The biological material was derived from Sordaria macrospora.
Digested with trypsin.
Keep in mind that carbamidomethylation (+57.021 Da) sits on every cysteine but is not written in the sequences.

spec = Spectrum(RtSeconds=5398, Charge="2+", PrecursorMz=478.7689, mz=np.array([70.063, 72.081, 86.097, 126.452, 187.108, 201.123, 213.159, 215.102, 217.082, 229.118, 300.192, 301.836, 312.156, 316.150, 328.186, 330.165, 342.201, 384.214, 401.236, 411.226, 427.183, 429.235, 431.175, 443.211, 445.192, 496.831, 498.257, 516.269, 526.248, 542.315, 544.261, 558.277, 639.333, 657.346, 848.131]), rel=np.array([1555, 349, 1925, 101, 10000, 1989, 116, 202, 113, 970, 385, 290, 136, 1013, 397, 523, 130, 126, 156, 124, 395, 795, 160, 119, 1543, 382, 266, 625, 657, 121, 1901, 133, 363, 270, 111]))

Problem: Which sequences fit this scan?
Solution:
1. DLTDVIIPA	confident, 99%

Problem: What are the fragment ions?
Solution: 72.081 is V immonium; 86.097 is L/I immonium; 187.108 is y2; 201.123 is a2; 213.159 is internal-VI; 215.102 is internal-DV; 217.082 is internal-TD; 229.118 is b2; 300.192 is y3; 312.156 is b3-H2O; 316.150 is internal-TDV; 328.186 is internal-DVI; 330.165 is b3; 427.183 is b4-H2O; 429.235 is internal-LTDV; 445.192 is b4; 516.269 is a5; 526.248 is b5-H2O; 544.261 is b5; 639.333 is b6-H2O; 657.346 is b6

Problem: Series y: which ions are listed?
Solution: y2 and y3.

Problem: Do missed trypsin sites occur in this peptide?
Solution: No site was missed.

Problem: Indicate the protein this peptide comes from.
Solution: DNA ligase (SMACR_00082, A0A8S8ZKB7), residues 508 to 516.